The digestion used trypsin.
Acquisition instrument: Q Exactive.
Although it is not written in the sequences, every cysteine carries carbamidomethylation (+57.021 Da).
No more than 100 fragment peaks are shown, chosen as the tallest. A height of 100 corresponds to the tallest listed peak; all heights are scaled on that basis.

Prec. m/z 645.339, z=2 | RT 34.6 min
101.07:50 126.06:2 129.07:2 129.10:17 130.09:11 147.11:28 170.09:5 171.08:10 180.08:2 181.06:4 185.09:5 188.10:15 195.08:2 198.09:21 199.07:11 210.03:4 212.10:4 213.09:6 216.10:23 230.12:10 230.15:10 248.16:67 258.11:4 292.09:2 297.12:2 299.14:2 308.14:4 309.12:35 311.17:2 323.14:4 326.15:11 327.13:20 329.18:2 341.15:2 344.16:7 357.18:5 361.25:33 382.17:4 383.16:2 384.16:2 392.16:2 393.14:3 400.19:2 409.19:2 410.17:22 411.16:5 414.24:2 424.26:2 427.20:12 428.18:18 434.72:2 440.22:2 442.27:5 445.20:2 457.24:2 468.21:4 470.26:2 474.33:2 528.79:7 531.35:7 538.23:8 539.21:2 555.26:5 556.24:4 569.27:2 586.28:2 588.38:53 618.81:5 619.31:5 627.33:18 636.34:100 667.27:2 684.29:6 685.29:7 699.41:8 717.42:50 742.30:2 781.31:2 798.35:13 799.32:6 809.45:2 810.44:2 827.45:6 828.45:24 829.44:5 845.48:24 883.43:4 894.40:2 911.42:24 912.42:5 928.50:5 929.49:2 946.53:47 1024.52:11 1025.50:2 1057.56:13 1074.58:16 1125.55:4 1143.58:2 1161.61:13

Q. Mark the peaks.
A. y1 at 147.11, y2 at 248.16, y3 at 361.25, y4 at 474.33, y5 at 531.35, y6 at 588.38, y7 at 717.42, y8 at 845.48, y9 at 946.53, y10 at 1074.58, y11 at 1161.61, b2 at 216.10, b3 at 344.16, b4 at 445.20, y1-H2O at 129.10, y1-NH3 at 130.09, y2-H2O at 230.15, y7-H2O at 699.41, y8-NH3 at 828.45, y8-H2O^2 at 414.24, y9-NH3 at 929.49, y10-NH3 at 1057.56, y10-H2O^2 at 528.79, b2-H2O at 198.09, b2-NH3 at 199.07, b3-H2O at 326.15, b3-NH3 at 327.13, b4-H2O at 427.20, b4-NH3 at 428.18, b5-H2O at 555.26, b5-NH3 at 556.24, b6-H2O at 684.29, b6-NH3 at 685.29, b7-NH3 at 742.30, b8-H2O at 798.35, b8-NH3 at 799.32, b9-H2O at 911.42, b9-NH3 at 912.42, b10-H2O at 1024.52, b10-NH3 at 1025.50, a1 at 101.07, a2 at 188.10, p-H2O^2 at 636.34, int(QT-H2O) at 212.10, int(QT) at 230.12, int(QE) at 258.11, int(EGGI) at 357.18

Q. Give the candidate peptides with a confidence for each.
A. QSQTQEGGIITK (near certain, 99%)

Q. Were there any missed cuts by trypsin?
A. Missed cleavages: none.

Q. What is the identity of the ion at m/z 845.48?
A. It is y8 at m/z 845.48: the last 8 residues (QEGGIITK), charge 1+.

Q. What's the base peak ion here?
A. m/z 636.34 corresponds to p-H2O^2, i.e. the whole peptide after loss of water.

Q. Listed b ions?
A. b2, b3 and b4.